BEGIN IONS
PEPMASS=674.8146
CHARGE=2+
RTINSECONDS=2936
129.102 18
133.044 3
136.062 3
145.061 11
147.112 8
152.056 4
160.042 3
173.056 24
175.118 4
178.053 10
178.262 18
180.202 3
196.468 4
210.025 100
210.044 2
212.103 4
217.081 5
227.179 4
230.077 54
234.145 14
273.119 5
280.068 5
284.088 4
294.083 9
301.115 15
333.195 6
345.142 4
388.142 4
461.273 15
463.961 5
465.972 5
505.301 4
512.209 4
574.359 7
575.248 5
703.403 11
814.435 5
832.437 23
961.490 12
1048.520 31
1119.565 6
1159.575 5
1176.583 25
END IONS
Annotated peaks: [(147.112, "y_1 +K"), (234.145, "y_2 +S"), (461.273, "y_4 +NL"), (574.359, "y_5 +I"), (703.403, "y_6 +E"), (832.437, "y_7 +E"), (961.490, "y_8 +E"), (1048.520, "y_9 +S"), (1119.565, "y_10 +A"), (1176.583, "y_11 +G"), (173.056, "b_1 +[+43.0058]-E"), (230.077, "b_2 +G"), (301.115, "b_3 +A"), (388.142, "b_4 +S"), (129.102, "y_1-H2O"), (814.435, "y_7-H2O"), (145.061, "a_1"), (273.119, "a_3"), (217.081, "SE internal"), (345.142, "GASE internal")]
Best match: [+43.0058]-EGASEEEINLSK, highly likely
Calculated monoisotopic mass: 1347.6154 Da | Matched intensity: 58% | Bond coverage: 10 of 11 | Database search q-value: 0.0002 | Measured neutral mass: 1347.615 Da | Stretches of unproven order: N9-L10

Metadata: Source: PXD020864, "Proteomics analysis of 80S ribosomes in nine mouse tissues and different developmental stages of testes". The sample is from Mus musculus. Sample details: material: kidney; time: adult; extract: 80S ribosome (monosome) proteins. Protease used: trypsin. These are HCD spectra acquired on Orbitrap Fusion Lumos.